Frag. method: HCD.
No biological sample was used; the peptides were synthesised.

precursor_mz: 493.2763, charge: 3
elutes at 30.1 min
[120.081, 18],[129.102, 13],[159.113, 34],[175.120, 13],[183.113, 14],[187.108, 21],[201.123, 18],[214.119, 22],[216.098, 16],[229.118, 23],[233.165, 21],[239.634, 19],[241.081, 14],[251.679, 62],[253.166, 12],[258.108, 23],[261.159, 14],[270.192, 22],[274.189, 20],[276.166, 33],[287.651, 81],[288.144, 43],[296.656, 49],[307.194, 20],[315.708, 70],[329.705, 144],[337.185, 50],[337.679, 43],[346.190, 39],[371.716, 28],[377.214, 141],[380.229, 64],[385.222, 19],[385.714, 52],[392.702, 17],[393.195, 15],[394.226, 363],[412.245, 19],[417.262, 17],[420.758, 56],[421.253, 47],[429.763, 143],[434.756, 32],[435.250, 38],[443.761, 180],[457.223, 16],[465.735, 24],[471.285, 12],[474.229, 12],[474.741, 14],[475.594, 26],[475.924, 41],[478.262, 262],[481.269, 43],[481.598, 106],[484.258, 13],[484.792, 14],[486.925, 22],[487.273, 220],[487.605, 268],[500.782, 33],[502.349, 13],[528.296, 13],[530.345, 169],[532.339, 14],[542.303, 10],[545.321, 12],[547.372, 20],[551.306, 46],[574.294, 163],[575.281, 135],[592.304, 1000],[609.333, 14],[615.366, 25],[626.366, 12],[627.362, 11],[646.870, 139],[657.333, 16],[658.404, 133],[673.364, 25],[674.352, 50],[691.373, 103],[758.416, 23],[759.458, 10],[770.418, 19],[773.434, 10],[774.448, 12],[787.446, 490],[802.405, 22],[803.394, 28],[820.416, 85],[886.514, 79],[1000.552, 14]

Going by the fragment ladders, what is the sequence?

The precursor at m/z 493.2763 with charge 3+ has a neutral mass of 1476.807 Da.

For the y series, read from the C-terminus and start from water plus a proton (19.018):
y1 175.120: +156.102 = R
y2 276.166: +101.046 = T
y3 377.214: +101.048 = T
y4 478.262: +101.048 = T
y5 592.304: +114.042 = N
y6 691.373: +99.069 = V
y7 820.416: +129.043 = E
Step from the last y ion to MH+: 657.40 = an unassigned stretch

In the b series, reading runs from the N-terminus and begins at a proton (1.007):
b2 270.192: +269.185 = a gap consistent with L/I + R
b3 417.262: +147.070 = F
b4 530.345: +113.083 = L/I
b5 658.404: +128.059 = Q
b6 787.446: +129.042 = E
b7 886.514: +99.068 = V
b8 1000.552: +114.038 = N

What the steps support is [269.185 Da]FLQEVNTTTR; they leave the rest open. Mass does not tell L from I, so L stands for either.

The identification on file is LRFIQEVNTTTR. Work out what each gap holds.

LR accounts for the 269.185 gap (calc. 269.185).
Total: 1476.805 Da calculated, 1476.807 Da from the precursor.

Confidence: firm
Labelled peaks: 175.120 -> y1, 276.166 -> y2, 377.214 -> y3, 478.262 -> y4, 239.634 -> y4^2+, 592.304 -> y5, 296.656 -> y5^2+, 691.373 -> y6, 346.190 -> y6^2+, 820.416 -> y7, 474.741 -> y8^2+, 270.192 -> b2, 417.262 -> b3, 530.345 -> b4, 658.404 -> b5, 329.705 -> b5^2+, 787.446 -> b6, 394.226 -> b6^2+, 886.514 -> b7, 443.761 -> b7^2+, 1000.552 -> b8, 500.782 -> b8^2+, 551.306 -> b9^2+, 574.294 -> y5-H2O, 575.281 -> y5-NH3, 287.651 -> y5-H2O^2+, 288.144 -> y5-NH3^2+, 673.364 -> y6-H2O, 674.352 -> y6-NH3, 337.185 -> y6-H2O^2+, 337.679 -> y6-NH3^2+, 802.405 -> y7-H2O, 803.394 -> y7-NH3, 465.735 -> y8-H2O^2+, 253.166 -> b2-NH3, 770.418 -> b6-NH3, 385.222 -> b6-H2O^2+, 385.714 -> b6-NH3^2+, 434.756 -> b7-H2O^2+, 435.250 -> b7-NH3^2+, 542.303 -> b9-H2O^2+, 502.349 -> a4, 487.273 -> parent-H2O^3+, 487.605 -> parent-NH3^3+, 201.123 -> internal EV-CO, 214.119 -> internal VN, 216.098 -> internal NT, 229.118 -> internal EV, 233.165 -> internal FI-CO, 258.108 -> internal QE, 261.159 -> internal FI, 545.321 -> internal RFIQ, 120.081 -> immonium F